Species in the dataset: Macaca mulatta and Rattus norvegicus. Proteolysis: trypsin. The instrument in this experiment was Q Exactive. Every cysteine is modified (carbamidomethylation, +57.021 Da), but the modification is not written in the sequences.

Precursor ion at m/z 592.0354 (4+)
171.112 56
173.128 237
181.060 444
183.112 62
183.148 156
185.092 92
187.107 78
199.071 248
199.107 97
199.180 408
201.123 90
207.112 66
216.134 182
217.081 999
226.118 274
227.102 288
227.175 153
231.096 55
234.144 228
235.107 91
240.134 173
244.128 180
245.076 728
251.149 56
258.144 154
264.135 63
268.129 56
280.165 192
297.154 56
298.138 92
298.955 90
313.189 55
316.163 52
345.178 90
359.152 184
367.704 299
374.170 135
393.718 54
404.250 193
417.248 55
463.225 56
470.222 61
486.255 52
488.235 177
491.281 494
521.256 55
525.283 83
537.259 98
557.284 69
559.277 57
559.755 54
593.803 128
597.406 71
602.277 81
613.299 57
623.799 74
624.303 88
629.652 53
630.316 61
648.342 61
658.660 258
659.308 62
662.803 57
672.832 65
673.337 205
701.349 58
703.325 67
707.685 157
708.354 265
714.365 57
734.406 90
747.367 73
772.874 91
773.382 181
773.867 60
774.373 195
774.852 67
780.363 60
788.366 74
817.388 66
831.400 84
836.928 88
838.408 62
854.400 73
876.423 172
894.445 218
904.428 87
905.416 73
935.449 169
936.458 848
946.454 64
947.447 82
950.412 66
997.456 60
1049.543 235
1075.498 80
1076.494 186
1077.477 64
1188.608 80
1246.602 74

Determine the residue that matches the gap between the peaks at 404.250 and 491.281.
The observed gap, 87.031, agrees with the residue mass of serine (S), 87.032.

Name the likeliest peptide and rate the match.
DEFSVDKEASAHISDDKSGLSK
Match probability: 0.99
Runners-up: none

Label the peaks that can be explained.
a2+	217.081
y9+	936.458
b2+	245.076
y5+	491.281
y7++	367.704
y14++	708.354
y19+++	658.660
int IS-CO	173.128
y10+	1049.543
y2+	234.144
y17++	894.445
y4+	404.250
int DDK	359.152
y2-H2O+	216.134
int DK	244.128
int KE-H2O	240.134
y18-NH3++	935.449
y20+++	707.685
int KE	258.144
y11++	593.803
y15++	772.874
int FS	235.107
int IS	201.123
y7+	734.406
int SGLS	345.178
y16++	836.928
y10++	525.283
int SV	187.107
b8+	950.412
int FS-CO	207.112
y13++	672.832
int IS-H2O	183.112
int HI	251.149
int GL	171.112
y18+++	629.652

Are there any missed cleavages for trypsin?
The chain stayed uncut after K7 and K17, which makes 2.

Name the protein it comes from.
Microtubule-associated protein (EGK_04746, G7N8T0, Macaca mulatta), residues 927 to 948 (shared; other genes: 1).

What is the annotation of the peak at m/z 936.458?
Peak m/z 936.458 -> y9+: the last 9 residues (SDDKSGLSK), charge 1+.

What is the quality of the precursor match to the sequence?
The error is +1.9 ppm, given a calculated m/z of 592.0343.